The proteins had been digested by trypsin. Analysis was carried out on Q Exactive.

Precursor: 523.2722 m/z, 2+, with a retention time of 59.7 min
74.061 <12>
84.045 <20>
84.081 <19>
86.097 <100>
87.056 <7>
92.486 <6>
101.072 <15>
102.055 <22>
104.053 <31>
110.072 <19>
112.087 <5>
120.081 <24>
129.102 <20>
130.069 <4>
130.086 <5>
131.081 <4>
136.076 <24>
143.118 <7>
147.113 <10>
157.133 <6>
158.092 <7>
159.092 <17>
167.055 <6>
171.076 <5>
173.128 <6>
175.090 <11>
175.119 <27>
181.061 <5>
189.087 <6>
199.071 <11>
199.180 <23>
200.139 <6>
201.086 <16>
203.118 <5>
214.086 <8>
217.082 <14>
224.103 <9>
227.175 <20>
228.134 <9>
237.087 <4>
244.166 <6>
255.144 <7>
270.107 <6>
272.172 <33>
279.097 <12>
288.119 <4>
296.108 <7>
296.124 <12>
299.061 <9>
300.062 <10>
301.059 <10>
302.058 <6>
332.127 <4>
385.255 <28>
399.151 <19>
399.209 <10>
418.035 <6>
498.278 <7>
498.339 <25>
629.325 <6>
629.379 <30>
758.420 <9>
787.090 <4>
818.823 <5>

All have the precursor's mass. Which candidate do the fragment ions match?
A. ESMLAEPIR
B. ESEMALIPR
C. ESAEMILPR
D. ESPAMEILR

ESAEMILPR, option C. Matches (b and y ions) = 3 for A, 5 for B, 8 for C and 2 for D.

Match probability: 99%
Peak annotations: 175.12 -> y1 | 272.17 -> y2 | 385.26 -> y3 | 498.34 -> y4 | 629.38 -> y5 | 758.42 -> y6 | 217.08 -> b2 | 288.12 -> b3 | 158.09 -> y1-NH3 | 255.14 -> y2-NH3 | 199.07 -> b2-H2O | 270.11 -> b3-H2O | 399.15 -> b4-H2O | 102.06 -> a1 | 189.09 -> a2 | 199.18 -> internal IL-CO | 201.09 -> internal AE | 227.18 -> internal IL | 332.13 -> internal AEM | 84.05 -> Imm-E-H2O | 86.10 -> Imm-L/I | 104.05 -> Imm-M | 112.09 -> Imm-R-NH3